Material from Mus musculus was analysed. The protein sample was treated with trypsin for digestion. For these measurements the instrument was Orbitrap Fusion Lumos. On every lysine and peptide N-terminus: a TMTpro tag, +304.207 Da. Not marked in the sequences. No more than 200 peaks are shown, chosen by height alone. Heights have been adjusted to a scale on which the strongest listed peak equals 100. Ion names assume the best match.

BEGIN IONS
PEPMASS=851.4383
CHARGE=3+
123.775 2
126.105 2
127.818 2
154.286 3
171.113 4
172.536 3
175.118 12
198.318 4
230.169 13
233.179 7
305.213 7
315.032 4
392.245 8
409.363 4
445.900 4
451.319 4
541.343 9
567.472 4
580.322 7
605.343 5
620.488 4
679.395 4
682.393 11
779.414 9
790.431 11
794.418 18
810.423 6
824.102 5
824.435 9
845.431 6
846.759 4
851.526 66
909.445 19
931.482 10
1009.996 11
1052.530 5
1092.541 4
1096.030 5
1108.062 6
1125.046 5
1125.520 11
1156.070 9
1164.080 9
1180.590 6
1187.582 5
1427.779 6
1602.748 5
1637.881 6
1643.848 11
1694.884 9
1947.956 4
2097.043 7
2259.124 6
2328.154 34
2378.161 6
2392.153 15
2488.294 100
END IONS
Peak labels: [(175.12, "y1"), (305.21, "cleaved tag"), (392.25, "b1"), (541.34, "y5-CH4SO"), (580.32, "b3"), (605.34, "y5"), (679.40, "b4"), (779.41, "b9²⁺"), (794.42, "b5"), (845.43, "p-H2O³⁺"), (909.45, "b6"), (931.48, "y9-CH4SO"), (1010.00, "b14²⁺"), (1125.52, "b8"), (1180.59, "b17-H2O²⁺"), (1427.78, "y10"), (1643.85, "y12"), (1694.88, "y13-CH4SO"), (1947.96, "b13"), (2097.04, "y17-CH4SO"), (2378.16, "b17")]
Peptide call: STSVDDTDKSSSEAIM(ox)VR, confident
Share of listed intensity explained: 32%; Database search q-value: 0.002; From protein: Cordon-bleu protein-like 1 (Cobll1, Q3UMF0); Residues: 364-381